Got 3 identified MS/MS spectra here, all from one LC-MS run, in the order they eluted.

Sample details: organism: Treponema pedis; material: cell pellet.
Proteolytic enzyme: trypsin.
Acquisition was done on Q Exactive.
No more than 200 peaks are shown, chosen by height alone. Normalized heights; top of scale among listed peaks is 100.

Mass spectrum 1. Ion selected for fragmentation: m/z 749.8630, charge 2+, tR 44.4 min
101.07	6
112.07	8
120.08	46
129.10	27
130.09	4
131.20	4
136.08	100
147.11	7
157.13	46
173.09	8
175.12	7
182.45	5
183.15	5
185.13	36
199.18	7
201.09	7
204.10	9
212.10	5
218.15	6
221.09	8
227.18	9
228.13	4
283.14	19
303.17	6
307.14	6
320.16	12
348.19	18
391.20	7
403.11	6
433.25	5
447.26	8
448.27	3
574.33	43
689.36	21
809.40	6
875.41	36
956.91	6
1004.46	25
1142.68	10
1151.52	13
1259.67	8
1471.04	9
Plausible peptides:
#1 AIYFEGEN[Deamidated]GTQIR, 99%
Modified residues: deamidation on N8
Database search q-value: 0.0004
Stretches of unproven order: A1-I2, G6-E7, G9-I12
Assignments:
101.07  immonium Q
120.08  immonium F
136.08  immonium Y
157.13  a2+
175.12  y1+
185.13  b2+
348.19  b3+
574.33  y5+
689.36  y6+
875.41  y8+
1004.46  y9+
1151.52  y10+

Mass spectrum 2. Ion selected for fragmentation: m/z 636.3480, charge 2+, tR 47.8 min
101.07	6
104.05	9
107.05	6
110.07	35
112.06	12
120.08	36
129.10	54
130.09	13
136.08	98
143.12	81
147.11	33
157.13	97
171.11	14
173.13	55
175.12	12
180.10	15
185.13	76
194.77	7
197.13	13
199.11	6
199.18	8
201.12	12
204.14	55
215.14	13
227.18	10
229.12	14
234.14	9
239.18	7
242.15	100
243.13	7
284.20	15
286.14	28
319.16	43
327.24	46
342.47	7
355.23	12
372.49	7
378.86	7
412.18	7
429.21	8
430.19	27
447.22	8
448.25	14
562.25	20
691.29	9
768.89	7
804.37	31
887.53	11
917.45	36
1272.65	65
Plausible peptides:
#1 ALGIILEDQN[Deamidated]GK, 99%
Modified residues: deamidation on N10
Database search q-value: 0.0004
Stretches of unproven order: A1-L2
Assignments:
101.07  immonium Q
129.10  y1-H2O+
130.09  y1-NH3+
143.12  int LG-CO
147.11  y1+
157.13  a2+
171.11  int LG
185.13  b2+
199.18  int II-CO
204.14  y2+
215.14  int LE-CO
227.18  int II
242.15  b3+
243.13  int LE
284.20  int LGI
319.16  y3+
327.24  a4+
355.23  b4+
429.21  y4-H2O+
430.19  y4-NH3+
447.22  y4+
562.25  y5+
691.29  y6+
804.37  y7+
917.45  y8+

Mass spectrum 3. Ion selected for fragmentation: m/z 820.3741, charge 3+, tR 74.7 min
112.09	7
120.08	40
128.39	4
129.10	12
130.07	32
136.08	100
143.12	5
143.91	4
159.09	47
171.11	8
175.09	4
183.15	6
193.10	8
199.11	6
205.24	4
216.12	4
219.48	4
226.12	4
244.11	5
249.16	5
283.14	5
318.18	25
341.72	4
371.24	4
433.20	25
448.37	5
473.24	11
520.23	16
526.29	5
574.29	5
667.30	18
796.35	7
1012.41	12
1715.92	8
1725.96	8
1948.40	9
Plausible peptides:
#1 TPLFDPEAGWGYIDTEFSN[Deamidated]GNK, 90%
Modified residues: deamidation on N19
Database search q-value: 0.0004
Stretches of unproven order: T1-P2, L3-D5, P6-I13, D14-T15, G20-K22
Assignments:
120.08  immonium F
129.10  y1-H2O+
136.08  immonium Y
159.09  immonium W
171.11  a2+
199.11  b2+
244.11  int GW
318.18  y3+
433.20  y4+
473.24  int PLFD
520.23  y5+
574.29  b5+
667.30  y6+
796.35  y7+
1012.41  y9+